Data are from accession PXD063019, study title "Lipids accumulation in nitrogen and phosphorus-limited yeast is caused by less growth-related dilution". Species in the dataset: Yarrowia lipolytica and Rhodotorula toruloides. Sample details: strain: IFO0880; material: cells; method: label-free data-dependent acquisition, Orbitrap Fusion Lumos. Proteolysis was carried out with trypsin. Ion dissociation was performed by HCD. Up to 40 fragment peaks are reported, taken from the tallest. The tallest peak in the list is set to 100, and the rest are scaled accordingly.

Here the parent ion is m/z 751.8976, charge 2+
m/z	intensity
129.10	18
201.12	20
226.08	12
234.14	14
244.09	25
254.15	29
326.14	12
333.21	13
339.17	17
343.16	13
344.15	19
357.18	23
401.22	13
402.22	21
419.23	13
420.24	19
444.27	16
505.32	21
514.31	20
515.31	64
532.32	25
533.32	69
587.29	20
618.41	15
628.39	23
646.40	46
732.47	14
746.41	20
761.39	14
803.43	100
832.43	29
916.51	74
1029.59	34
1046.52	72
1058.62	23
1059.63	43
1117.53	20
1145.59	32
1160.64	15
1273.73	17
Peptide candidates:
* GVADMLLGGEQVVSK, 0.99
Modifications: none
Elemental formula: C64H111N17O22S
Precursor mass error: -0.3 ppm
Explained intensity: 44%
Cleavages seen: 7 of 14
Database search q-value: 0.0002
Protein: Alpha/Beta hydrolase fold (FGENESH: predicted gene_11.33, A0A0K3CR43)
Species: Rhodotorula toruloides
Order taken from the database: G1-D4, G9-V12, S14-K15
Interpreted peaks: 129.10 a2, 226.08 internal GGE-H2O, 234.14 y2, 244.09 internal GGE, 333.21 y3, 339.17 internal EQV-H2O, 343.16 b4, 357.18 internal EQV, 402.22 y8 2+, 515.31 y10 2+, 587.29 b6, 746.41 y7, 803.43 y8, 916.51 y9, 1029.59 y10, 1160.64 y11